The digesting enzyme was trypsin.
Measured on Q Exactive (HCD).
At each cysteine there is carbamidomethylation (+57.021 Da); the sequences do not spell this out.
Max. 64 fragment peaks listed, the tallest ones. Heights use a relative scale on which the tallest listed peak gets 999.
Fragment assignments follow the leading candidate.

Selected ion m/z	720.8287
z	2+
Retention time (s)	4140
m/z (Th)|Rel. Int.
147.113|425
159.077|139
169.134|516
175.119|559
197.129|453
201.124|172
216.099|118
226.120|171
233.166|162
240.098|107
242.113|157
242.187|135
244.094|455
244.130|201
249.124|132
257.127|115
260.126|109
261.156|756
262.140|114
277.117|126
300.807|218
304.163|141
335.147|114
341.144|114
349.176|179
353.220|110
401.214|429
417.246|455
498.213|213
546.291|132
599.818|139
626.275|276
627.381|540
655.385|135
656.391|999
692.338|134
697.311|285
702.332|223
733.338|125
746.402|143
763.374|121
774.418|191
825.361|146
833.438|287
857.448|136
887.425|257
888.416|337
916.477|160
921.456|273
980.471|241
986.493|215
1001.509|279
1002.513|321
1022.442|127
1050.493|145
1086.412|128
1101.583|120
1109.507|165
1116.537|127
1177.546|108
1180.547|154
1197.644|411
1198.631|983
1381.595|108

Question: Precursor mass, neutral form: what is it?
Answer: Neutral mass: 1439.643 Da; formula: (m/z − 1.00728) × 2.

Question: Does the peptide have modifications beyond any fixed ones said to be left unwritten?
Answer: Yes, it bears oxidation on M6 and oxidation on M7.

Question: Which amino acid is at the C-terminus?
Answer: K, lysine.

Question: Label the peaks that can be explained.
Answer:
* 147.113 = y1
* 261.156 = y2
* 417.246 = y4
* 627.381 = y6
* 774.418 = y7
* 921.456 = y8
* 1050.493 = y9
* 244.094 = b3
* 244.130 = y2-NH3
* 986.493 = y9-CH4SO
* 1180.547 = y10-NH3
* 216.099 = a3

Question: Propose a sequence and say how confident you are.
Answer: {"GGEFEM(+15.99)M(+15.99)PLGVNK": "high, 99%"}

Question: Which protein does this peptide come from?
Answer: Murinoglobulin-1 (Mug1, Q03626), residues 710 to 722.

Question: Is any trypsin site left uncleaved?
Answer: The peptide contains none.